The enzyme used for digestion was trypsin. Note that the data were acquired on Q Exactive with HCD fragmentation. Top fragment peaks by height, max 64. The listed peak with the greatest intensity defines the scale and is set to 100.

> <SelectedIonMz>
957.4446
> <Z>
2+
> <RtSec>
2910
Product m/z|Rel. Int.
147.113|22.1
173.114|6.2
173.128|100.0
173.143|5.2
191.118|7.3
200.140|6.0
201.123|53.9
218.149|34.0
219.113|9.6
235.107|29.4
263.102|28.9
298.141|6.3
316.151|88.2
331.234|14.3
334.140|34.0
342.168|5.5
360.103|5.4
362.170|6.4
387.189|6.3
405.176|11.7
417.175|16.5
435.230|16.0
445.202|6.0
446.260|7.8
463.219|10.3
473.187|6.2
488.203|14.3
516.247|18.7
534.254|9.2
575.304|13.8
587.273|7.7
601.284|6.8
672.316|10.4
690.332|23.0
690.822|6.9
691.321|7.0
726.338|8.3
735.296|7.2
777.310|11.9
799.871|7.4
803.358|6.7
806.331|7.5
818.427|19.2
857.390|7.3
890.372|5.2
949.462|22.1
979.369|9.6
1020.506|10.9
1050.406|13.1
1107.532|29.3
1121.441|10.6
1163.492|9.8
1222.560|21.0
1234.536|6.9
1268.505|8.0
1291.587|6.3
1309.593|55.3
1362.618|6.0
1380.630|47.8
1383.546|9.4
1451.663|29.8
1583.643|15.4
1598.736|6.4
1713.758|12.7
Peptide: TVDFAASDSAMKDEDIAK
Conf.: almost certain
Theoretical neutral mass: 1912.8724 Da; Precursor error: +1.2 ppm; Intensity explained: 82%; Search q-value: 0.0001; Stretches of unproven order: T1-V2
Interpreted peaks:
| m/z | ion |
|---|---|
| 147.113 | y(1) |
| 218.149 | y(2) |
| 331.234 | y(3) |
| 446.260 | y(4) |
| 575.304 | y(5) |
| 690.332 | y(6) |
| 818.427 | y(7) |
| 949.462 | y(8) |
| 1020.506 | y(9) |
| 1107.532 | y(10) |
| 1222.560 | y(11) |
| 1309.593 | y(12) |
| 1380.630 | y(13) |
| 690.822 | y(13)++ |
| 1451.663 | y(14) |
| 726.338 | y(14)++ |
| 1598.736 | y(15) |
| 799.871 | y(15)++ |
| 1713.758 | y(16) |
| 857.390 | y(16)++ |
| 201.123 | b(2) |
| 316.151 | b(3) |
| 463.219 | b(4) |
| 534.254 | b(5) |
| 1583.643 | b(15) |
| 200.140 | y(2)-H2O |
| 672.316 | y(6)-H2O |
| 1291.587 | y(12)-H2O |
| 1362.618 | y(13)-H2O |
| 298.141 | b(3)-H2O |
| 445.202 | b(4)-H2O |
| 516.247 | b(5)-H2O |
| 173.128 | a(2) |
| 191.118 | int. FA-CO |
| 219.113 | int. FA |
| 235.107 | int. DF-CO |
| 263.102 | int. DF |
| 334.140 | int. DFA |
| 360.103 | int. DED |
| 362.170 | int. VDF |
| 405.176 | int. DFAA |
| 473.187 | int. DEDI |
| 691.321 | y(13)++ iso1 |